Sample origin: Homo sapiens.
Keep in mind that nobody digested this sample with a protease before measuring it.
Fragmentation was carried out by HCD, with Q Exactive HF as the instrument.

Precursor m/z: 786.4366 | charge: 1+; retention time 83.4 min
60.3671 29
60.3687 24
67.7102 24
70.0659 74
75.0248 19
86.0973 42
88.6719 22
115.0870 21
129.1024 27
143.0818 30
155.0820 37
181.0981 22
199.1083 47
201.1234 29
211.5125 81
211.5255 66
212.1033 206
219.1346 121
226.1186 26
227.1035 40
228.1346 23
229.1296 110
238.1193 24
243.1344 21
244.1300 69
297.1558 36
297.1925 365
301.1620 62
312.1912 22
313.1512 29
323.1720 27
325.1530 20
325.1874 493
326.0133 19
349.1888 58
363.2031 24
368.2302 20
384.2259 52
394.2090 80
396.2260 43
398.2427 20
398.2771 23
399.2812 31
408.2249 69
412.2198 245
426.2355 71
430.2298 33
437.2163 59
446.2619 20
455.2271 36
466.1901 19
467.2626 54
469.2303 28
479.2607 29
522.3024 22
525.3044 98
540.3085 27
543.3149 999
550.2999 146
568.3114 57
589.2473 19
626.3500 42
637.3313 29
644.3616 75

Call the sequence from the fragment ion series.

Since the precursor at m/z 786.4366 has charge 1+, its neutral mass is 785.429 Da.

Here is the y series, read from the C-terminus and starting from water plus a proton (19.018):
y2 219.1346: +200.1168 = a gap (could be L/I + S, or T + V, in either order)
y 446.2619: +227.1273 = a gap (could be A + R, or L/I + N, or Q + V, in either order)
y 543.3149: +97.0530 = P
y 644.3616: +101.0467 = T
From the last y ion to the intact peptide (MH+): 142.08 = tentatively A + A

Reading the b ions from the N-terminus, with a proton (1.007) as the start:
b2 143.0818: +142.0745 = tentatively A + A
b3 244.1300: +101.0482 = T
b 455.2271: +211.0971 = a gap (could be N + P, in either order)
b 568.3114: +113.0843 = L/I
Final b -> MH+ less water: 200.11 = a gap (could be L/I + S, or T + V, in either order)

b 455.2271 plus y 446.2619 differs from the neutral mass plus two protons by 114.05 = tentatively N, or G + G

What the steps support is [gap 142.0745]TP[gap 114.05]L[gap 200.1168]; they leave the rest open. Each L may be isoleucine.

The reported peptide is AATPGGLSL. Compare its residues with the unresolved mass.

AA weighs 142.074, for the gap of 142.0745.
GG weighs 114.043, for the gap of 114.05.
SL weighs 200.116, for the gap of 200.1168.
Total: 785.428 Da calculated, 785.429 Da from the precursor.

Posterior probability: 99%
Ions assigned: 543.3149 (y6) | 325.1874 (internal PGGL) | 412.2198 (internal PGGLS) | 212.1033 (internal PGG) | 550.2999 (b7-H2O) | 219.1346 (y2) | 525.3044 (y6-H2O) | 644.3616 (y7) | 70.0659 (immonium P) | 244.1300 (b3) | 437.2163 (b6-H2O) | 568.3114 (b7) | 199.1083 (internal TP) | 86.0973 (immonium L/I) | 626.3500 (y7-H2O) | 155.0820 (internal PG) | 455.2271 (b6) | 143.0818 (b2) | 313.1512 (internal TPGG) | 201.1234 (y2-H2O) | 637.3313 (b8-H2O) | 323.1720 (b4-H2O) | 228.1346 (internal GGL) | 181.0981 (internal TP-H2O) | 115.0870 (a2) | 446.2619 (y5)